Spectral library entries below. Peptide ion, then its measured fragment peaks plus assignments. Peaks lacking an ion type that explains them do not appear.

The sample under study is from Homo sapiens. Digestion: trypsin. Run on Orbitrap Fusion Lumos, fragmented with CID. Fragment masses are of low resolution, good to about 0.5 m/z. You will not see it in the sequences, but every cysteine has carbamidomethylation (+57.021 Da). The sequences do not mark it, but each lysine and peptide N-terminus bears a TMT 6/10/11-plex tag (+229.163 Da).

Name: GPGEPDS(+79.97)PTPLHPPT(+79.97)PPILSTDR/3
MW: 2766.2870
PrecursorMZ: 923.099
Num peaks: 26
570.32 13 b4
571.21 4 b4 M+1
591.21 2 y5
637.48 11 y11(2+)
699.10 20 b12-H3PO4(2+)
748.05 31 b12(2+)
782.29 20 b6
811.08 16 y14(2+)
851.38 34 b7-H3PO4
852.29 17 b7-H3PO4 M+1
898.44 100 y8
899.52 40 y8 M+1
910.06 18 y16(2+)
944.58 7 y17-H3PO4(2+)
1129.41 10 b9-H2O
1130.51 9 b9-H2O M+1
1175.59 5 y11-H3PO4
1176.48 5 y10
1177.38 2 y10 M+1
1259.55 5 b11-H3PO4
1260.60 3 b11-H3PO4 M+1
1273.57 14 y11
1274.59 13 y11 M+1
1357.51 6 b11
1396.59 5 b12-H3PO4
1494.61 5 b12
Estimated confidence: 90%
Close rivals: GPGEPDS(+79.97)PTPLHPPTPPILS(+79.97)TDR (5%)

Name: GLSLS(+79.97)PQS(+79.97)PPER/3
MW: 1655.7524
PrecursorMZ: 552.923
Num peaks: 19
249.63 5 y4(2+)
383.74 11 b6-H3PO4(2+)
400.34 3 b2
445.73 24 y7(2+)
447.75 18 b7-H3PO4(2+)
487.63 100 b7-H2O(2+)
498.21 30 y4
499.22 3 y4 M+1
529.49 10 y8(2+)
531.15 7 b8-H3PO4(2+)
536.70 3 y9-H3PO4(2+)
567.23 3 y5-H3PO4
600.38 5 b4
665.13 12 y5
669.29 9 b5-H3PO4
695.24 3 y6-H3PO4
767.30 3 b5
776.21 3 y6-NH3
1061.40 2 b8-H3PO4
Estimated confidence: 99%